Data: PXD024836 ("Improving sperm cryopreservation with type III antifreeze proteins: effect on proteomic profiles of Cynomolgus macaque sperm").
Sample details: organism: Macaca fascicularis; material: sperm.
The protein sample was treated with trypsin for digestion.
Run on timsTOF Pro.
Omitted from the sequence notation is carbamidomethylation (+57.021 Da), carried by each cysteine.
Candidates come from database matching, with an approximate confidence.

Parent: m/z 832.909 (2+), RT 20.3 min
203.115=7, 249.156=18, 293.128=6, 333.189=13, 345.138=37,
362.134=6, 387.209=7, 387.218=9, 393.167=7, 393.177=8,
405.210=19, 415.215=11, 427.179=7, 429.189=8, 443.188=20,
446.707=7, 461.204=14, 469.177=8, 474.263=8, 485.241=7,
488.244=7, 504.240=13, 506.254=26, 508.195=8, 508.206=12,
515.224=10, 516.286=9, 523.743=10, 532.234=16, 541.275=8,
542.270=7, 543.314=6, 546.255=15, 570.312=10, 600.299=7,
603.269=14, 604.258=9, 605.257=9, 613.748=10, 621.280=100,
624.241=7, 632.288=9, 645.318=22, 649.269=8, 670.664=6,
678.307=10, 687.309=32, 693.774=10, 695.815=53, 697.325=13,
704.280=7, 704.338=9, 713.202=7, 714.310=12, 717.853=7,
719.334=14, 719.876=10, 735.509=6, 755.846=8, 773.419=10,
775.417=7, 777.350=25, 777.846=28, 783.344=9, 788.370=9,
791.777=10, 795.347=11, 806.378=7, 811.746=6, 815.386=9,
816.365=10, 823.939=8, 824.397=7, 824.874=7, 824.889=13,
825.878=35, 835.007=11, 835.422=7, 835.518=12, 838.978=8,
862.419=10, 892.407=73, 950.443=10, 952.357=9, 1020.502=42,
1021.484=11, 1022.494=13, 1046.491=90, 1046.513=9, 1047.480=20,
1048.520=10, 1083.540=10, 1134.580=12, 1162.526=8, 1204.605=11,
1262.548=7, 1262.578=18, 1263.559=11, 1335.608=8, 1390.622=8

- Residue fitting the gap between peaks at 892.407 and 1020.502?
  Between the peaks lies a gap of 128.095, matching lysine (K), for which the residue mass is 128.095.

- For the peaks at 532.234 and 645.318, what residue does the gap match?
  Gap 113.084: leucine or isoleucine (L/I), residue mass 113.084.

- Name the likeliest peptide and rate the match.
  MVTEALKPYSSEGPR
Confidence in the match: secure, 98%

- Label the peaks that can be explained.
  y6 632.288; y7 795.347; y8 892.407; y8 2+ 446.707; y9 1020.502; y11 1204.605; y13 2+ 717.853; b4 461.204; b5 532.234; b6 645.318; b7 773.419; b7 2+ 387.218; b13 2+ 697.325; y7-H2O 777.350; b4-H2O 443.188; a5 504.240; parent-NH3 2+ 824.397

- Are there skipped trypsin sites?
  It has none.

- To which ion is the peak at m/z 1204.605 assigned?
  The ion y11 accounts for m/z 1204.605: the last 11 residues (ALKPYSSEGPR), charge 1+.

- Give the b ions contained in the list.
  b4, b5, b6, b7 and b13.